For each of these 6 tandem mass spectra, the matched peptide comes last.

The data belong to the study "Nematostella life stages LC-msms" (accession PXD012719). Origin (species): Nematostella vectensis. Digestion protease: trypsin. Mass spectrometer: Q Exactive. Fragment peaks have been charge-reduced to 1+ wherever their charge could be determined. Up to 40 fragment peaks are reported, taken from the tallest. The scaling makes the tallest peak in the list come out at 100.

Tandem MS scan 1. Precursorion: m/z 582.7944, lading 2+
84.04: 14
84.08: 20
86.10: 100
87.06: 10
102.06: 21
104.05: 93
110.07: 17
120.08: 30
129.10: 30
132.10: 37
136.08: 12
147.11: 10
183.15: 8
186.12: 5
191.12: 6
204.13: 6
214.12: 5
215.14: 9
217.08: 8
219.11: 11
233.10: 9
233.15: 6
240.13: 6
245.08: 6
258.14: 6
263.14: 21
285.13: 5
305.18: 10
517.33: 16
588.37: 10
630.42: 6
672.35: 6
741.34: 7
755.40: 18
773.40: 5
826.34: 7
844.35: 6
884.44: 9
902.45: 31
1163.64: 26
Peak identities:
84.04  Imm-E-18
84.08  Imm-K-17
86.10  Imm-L/I
102.06  Imm-E
104.05  Imm-M
132.10  y1
215.14  int. LT
217.08  int. TD
263.14  y2
672.35  b6
755.40  b7-18
773.40  b7
884.44  b8-18
902.45  b8
Matches:
  KVTDDLTEML, 85%
  another sequence or form, 15%
Formula: C49H85N11O19S
Precursor mass error: -0.1 ppm
Precursor neutral mass: 1163.574 Da

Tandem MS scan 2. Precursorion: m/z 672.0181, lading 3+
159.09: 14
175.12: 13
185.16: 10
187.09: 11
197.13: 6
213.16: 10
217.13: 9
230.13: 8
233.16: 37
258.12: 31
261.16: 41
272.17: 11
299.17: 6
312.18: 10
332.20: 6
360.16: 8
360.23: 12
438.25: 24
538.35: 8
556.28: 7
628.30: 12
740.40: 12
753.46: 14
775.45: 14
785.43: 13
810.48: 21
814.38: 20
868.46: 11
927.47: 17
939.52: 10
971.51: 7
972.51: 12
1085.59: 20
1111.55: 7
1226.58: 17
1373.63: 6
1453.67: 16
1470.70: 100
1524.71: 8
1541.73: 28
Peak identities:
175.12  y1
185.16  int. LV-28
213.16  int. LV
233.16  a2
261.16  b2
312.18  y2
360.16  int. PFD
360.23  b3
538.35  y4
556.28  y9^2
740.40  y6
868.46  y7
1111.55  y9
1226.58  y10
1453.67  y12-17
1470.70  y12
1524.71  y13-17
1541.73  y13
Matches:
  FLVLAPFDNEQSDLLHR, 99%
Formula: C92H140N24O27
Precursor mass error: +0.2 ppm
Precursor neutral mass: 2013.032 Da

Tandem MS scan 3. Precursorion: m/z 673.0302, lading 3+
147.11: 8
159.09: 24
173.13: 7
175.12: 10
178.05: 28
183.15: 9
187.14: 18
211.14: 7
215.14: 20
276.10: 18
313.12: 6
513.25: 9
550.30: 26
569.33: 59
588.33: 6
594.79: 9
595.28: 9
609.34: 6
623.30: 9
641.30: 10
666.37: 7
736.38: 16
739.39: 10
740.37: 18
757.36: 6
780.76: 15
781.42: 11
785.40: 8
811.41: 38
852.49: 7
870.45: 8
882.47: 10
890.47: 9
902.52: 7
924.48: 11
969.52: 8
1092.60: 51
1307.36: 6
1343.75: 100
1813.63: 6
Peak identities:
147.11  y1
641.30  b5
740.37  b6
811.41  b7
882.47  y8
924.48  b8
1092.60  y10
Matches:
  HLFDQVALPLVDDVLHGK selected as M+1, 85%
  another sequence or form, 15%
Formula: C93H146N24O26
Precursor neutral mass: 2016.069 Da (M+1 peak)

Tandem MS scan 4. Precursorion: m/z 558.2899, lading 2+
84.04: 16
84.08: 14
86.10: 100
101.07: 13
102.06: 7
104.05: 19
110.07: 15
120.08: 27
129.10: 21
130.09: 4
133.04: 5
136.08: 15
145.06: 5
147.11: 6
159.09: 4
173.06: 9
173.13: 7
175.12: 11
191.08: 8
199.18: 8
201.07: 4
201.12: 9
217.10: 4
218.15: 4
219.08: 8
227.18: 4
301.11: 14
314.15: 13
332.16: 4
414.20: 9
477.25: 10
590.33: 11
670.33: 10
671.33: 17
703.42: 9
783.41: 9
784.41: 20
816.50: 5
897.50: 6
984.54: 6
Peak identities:
86.10  Imm-L/I
104.05  Imm-M
120.08  Imm-F
173.13  int. SI-28
175.12  y1
191.08  a2
199.18  int. IL-28
201.07  b2-18
201.12  int. SI
219.08  b2
227.18  int. IL
314.15  b3-18
332.16  b3
670.33  y5
671.33  y5 iso1
783.41  y6
784.41  y6 iso1
Matches:
  MSILSNFFR selected as M+1, 98%
Formula: C51H79N13O13S
Precursor neutral mass: 1114.565 Da (M+1 peak)

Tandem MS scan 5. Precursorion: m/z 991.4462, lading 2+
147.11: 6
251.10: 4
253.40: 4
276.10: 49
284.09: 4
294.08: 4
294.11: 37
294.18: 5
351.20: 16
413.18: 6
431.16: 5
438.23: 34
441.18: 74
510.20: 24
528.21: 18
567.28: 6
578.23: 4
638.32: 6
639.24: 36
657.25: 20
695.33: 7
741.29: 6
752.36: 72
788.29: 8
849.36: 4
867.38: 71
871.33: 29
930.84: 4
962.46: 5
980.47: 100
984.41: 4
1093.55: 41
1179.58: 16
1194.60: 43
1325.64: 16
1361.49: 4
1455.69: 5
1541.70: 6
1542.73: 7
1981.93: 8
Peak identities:
147.11  y1
276.10  b2-18
294.11  b2
294.18  y2
351.20  y3
413.18  a3
438.23  y4
441.18  b3
510.20  b4-18
528.21  b4
567.28  y5
638.32  y6
639.24  b5-18
657.25  b5
695.33  y7
752.36  y8
788.29  b6
849.36  y9-18
867.38  y9
871.33  b7-18
962.46  y10-18
980.47  y10
984.41  b8-18
1093.55  y11
1194.60  y12
1325.64  y13
1541.70  y15
Matches:
  (carb)-SYFSEMTLLDGGAESGFK, 90%
Formula: C87H128N20O31S
Precursor mass error: +0.2 ppm
Precursor neutral mass: 1980.878 Da

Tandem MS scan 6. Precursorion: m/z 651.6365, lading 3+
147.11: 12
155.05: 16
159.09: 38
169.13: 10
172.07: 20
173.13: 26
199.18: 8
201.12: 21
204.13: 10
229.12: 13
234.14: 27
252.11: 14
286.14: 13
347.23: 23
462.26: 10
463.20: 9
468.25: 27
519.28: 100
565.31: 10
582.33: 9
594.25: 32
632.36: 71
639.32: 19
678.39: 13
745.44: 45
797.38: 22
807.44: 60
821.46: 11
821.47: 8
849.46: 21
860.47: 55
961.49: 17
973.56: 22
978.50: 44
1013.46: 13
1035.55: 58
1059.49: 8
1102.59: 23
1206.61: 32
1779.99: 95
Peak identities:
147.11  y1
159.09  Imm-W
204.13  y2
252.11  b2
463.20  b4
594.25  b5
961.49  y8
1059.49  y9-17
Matches:
  NHPNMPWDDTELWIGK, 90%
Formula: C88H125N23O26S
Precursor mass error: -0.5 ppm
Precursor neutral mass: 1951.888 Da